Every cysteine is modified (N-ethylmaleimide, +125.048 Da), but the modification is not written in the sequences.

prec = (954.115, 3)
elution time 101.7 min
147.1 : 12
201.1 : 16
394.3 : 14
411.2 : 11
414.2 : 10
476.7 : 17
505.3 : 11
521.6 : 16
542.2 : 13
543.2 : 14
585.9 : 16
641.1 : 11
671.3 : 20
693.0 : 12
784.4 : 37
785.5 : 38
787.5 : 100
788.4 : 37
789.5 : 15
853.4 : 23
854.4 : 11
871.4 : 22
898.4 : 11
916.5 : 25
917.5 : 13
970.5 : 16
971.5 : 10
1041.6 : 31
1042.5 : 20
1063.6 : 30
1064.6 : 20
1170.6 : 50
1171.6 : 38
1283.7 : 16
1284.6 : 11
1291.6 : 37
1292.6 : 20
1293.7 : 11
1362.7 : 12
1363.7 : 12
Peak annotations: 147.1: y1 | 505.3: y4 | 787.5: y7 | 394.3: y7²⁺ | 916.5: y8 | 1063.6: y9 | 1291.6: y10 | 1362.7: y11 | 414.2: b3 | 543.2: b4 | 671.3: b5 | 784.4: b6 | 871.4: b7 | 970.5: b8 | 1041.6: b9 | 521.6: b9²⁺ | 1170.6: b10 | 585.9: b10²⁺ | 1283.7: b11 | 693.0: b12²⁺ | 785.5: b14²⁺ | 898.4: y8-H2O | 853.4: b7-H2O | 788.4: y7 13C | 917.5: y8 13C | 971.5: b8 13C | 1042.5: b9 13C | 1064.6: y9 13C | 1171.6: b10 13C | 1284.6: b11 13C | 1363.7: y11 13C
Candidate: [Acetyl]-AYHEQLSVAEITNACFEPANQMVK
Chance of being right: 0.65

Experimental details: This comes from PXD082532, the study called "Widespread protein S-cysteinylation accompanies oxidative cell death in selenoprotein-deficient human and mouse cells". The study's record names Homo sapiens and Mus musculus. Experimental condition: extract: in-gel tryptic digest. Protease: trypsin. Data were collected with HCD fragmentation on Orbitrap Fusion Lumos. Fragment m/z values are accurate only to about 0.5.